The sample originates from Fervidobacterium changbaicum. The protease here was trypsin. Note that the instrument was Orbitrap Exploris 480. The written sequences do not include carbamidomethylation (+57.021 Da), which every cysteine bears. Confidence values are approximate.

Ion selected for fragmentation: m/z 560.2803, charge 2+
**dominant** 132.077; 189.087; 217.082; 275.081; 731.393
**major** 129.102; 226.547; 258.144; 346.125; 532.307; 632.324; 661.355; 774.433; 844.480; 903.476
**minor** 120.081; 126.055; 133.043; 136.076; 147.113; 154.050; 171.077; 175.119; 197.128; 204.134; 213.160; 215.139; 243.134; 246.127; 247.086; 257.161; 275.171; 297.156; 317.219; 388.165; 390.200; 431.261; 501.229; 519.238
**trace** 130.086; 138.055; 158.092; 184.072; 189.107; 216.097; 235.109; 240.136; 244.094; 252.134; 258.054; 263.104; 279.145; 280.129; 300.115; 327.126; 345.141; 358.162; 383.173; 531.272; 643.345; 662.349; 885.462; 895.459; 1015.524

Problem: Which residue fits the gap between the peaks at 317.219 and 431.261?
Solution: The residue mass of asparagine (N) is 114.043, which matches the gap of 114.042.

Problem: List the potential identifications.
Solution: SEELETNLGK
Certainty: 0.99

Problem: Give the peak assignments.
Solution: 147.113 [y1] | 204.134 [y2] | 317.219 [y3] | 431.261 [y4] | 532.307 [y5] | 661.355 [y6] | 774.433 [y7] | 903.476 [y8] | 217.082 [b2] | 346.125 [b3] | 129.102 [y1-H2O] | 130.086 [y1-NH3] | 258.144 [y5-NH3++] | 643.345 [y6-H2O] | 885.462 [y8-H2O] | 189.087 [a2] | 345.141 [internal ETN]
Apparently also in the isolation window: NCIVLEDQK, 2+, precursor 559.78. Ions: 275.081 [b2] | 275.171 [y2] | 388.165 [b3] | 390.200 [y3] | 519.238 [y4] | 632.324 [y5] | 731.393 [y6] | 844.480 [y7]